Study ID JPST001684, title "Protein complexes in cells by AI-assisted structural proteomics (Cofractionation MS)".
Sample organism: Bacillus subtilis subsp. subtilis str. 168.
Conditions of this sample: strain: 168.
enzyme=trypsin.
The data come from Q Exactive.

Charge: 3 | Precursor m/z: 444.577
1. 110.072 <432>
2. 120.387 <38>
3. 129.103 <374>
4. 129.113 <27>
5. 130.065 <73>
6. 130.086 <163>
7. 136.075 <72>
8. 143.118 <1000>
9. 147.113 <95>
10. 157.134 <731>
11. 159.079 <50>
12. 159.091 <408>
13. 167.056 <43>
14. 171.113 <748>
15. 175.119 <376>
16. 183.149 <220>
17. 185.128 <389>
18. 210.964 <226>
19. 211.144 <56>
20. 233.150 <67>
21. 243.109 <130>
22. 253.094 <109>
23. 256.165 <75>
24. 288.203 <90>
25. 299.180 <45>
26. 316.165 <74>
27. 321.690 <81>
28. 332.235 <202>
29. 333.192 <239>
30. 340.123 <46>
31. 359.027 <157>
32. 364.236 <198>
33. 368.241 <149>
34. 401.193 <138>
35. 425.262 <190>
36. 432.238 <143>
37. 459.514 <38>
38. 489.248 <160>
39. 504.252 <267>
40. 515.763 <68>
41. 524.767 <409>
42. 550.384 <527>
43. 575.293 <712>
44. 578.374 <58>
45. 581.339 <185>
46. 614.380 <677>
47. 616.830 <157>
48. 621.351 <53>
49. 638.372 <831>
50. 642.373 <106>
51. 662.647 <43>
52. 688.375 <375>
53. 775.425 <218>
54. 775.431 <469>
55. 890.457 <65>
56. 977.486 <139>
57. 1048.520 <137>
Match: VAIASDHGGVHIR
Reliability: almost certain
Formula: C57H94N20O17 | Theoretical neutral mass: 1330.7106 Da | Share of listed intensity explained: 41% | Bond coverage: 10 of 12 | Protein's organism: Bacillus subtilis | Observed mass: 1330.709 Da
Fragment assignments:
ion	m/z
y1 +R	175.12
y2 +I	288.20
y3 +H	425.26
y6 +GGV	638.37
y7 +H	775.43
y8 +D	890.46
y9 +S	977.49
y9++	489.25
y10 +A	1048.52
y10++	524.77
y12++ +AI	616.83
b2 +VA	171.11
y6-NH3	621.35
y10-H2O++	515.76
a2	143.12
int AIA	256.17
int SDH	340.12
immonium H	110.07
immonium R	129.11